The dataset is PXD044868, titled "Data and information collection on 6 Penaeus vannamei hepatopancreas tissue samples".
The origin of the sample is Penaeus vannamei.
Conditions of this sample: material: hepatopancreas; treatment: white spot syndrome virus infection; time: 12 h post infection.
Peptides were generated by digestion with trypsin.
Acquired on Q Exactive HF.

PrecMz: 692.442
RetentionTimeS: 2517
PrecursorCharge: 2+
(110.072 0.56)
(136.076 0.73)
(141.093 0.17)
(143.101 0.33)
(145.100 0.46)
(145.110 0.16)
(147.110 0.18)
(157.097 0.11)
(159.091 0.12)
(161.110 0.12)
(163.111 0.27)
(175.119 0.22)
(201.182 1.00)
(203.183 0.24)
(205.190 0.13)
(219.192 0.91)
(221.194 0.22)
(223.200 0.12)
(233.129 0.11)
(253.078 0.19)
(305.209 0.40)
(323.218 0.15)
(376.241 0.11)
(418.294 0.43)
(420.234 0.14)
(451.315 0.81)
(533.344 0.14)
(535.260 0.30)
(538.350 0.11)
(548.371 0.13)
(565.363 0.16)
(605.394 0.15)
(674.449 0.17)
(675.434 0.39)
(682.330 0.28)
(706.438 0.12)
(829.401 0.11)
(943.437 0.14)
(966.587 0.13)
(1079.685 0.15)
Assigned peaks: intact tag 305.21, b1 418.29, y1 451.32, y2 548.37, b2 565.36, y3 605.39, y4 706.44, y6 966.59
Candidate: (+304.21)-IFLTGPK(+304.21), firm
Mods: an iTRAQ 8-plex tag on the N-terminus and an iTRAQ 8-plex tag on K7
Monoisotopic mass: 1382.8747 Da
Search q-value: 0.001
Taxon: Penaeus vannamei